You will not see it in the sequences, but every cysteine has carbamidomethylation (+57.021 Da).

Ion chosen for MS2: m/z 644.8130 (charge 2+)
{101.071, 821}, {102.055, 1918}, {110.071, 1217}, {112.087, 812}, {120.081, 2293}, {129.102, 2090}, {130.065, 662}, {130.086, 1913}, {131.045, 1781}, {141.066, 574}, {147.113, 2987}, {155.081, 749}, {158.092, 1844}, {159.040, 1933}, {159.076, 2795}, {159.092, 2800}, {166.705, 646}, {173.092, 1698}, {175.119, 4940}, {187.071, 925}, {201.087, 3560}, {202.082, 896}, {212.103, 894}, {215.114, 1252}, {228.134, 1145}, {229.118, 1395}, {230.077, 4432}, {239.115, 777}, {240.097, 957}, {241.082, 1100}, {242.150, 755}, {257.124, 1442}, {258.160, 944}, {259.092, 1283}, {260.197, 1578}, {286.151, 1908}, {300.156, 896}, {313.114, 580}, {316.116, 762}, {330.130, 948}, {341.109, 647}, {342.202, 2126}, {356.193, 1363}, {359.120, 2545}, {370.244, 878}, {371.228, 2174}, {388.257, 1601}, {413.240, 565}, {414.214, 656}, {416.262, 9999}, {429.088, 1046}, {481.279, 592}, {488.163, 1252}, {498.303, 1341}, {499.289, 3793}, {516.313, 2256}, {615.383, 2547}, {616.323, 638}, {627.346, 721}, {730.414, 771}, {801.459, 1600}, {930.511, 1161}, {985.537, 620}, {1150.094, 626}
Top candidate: (+43.01)-DAEEWVQQLK (99%)
Modifications: carbamylation on the N-terminus
Molecular formula: C56H85N15O20
Explained intensity: 46%
Precursor neutral mass: 1287.611 Da
Stretches of unproven order: none
Labelled peaks:
| m/z | ion |
|---|---|
| 101.071 | imm(Q) |
| 102.055 | imm(E) |
| 129.102 | y1-H2O |
| 130.086 | y1-NH3 |
| 131.045 | a1 |
| 147.113 | y1 |
| 159.040 | b1 |
| 159.092 | imm(W) |
| 202.082 | a2 |
| 230.077 | b2 |
| 260.197 | y2 |
| 330.130 | internal-AEE |
| 341.109 | b3-H2O |
| 356.193 | internal-VQQ |
| 359.120 | b3 |
| 370.244 | y3-H2O |
| 371.228 | y3-NH3 |
| 388.257 | y3 |
| 414.214 | internal-WVQ |
| 488.163 | b4 |
| 498.303 | y4-H2O |
| 499.289 | y4-NH3 |
| 516.313 | y4 |
| 615.383 | y5 |
| 801.459 | y6 |
| 930.511 | y7 |

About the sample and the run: The sample was prepared from Homo sapiens. Recorded for this sample: clinical group: histologically normal; time: adult; material: platelets; extract: basic reversed-phase peptide fractionation; method: basic reversed-phase fractionation, LTQ Orbitrap Velos; fraction: 17. Peptides were produced with trypsin as the protease. The fragments were produced by HCD.